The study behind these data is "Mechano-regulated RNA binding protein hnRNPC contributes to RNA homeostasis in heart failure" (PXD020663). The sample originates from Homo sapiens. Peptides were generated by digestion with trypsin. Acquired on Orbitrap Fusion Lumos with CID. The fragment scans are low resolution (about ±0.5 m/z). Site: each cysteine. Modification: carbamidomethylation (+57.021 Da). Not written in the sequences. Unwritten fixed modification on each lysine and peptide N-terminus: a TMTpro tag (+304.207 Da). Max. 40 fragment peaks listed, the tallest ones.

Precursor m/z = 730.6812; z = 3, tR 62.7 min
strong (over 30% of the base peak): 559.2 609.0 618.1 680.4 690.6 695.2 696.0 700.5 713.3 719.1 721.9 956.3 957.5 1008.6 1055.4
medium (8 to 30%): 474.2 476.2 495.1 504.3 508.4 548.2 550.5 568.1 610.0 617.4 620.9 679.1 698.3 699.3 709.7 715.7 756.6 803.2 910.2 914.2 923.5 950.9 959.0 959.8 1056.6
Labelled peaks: 679.1 y5+ | 956.3 y7+ | 1055.4 y8+ | 620.9 y10++ | 504.3 b8++ | 568.1 b9++ | 618.1 b10++ | 756.6 b12++ | 959.0 b15++ | 1008.6 b16++ | 559.2 b9-H2O++ | 609.0 b10-H2O++ | 1056.6 y8+ M+1
Proposed peptide: AADTDGDGQVNYEEFVR
P(correct): 90%
Runners-up: -
Mods: only the fixed ones
Precursor mass error: +0.9 ppm
Bonds covered: 7 of 16
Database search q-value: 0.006
Taxon: Homo sapiens
Order taken from the database: A1-D7, N11-Y12, E13-F15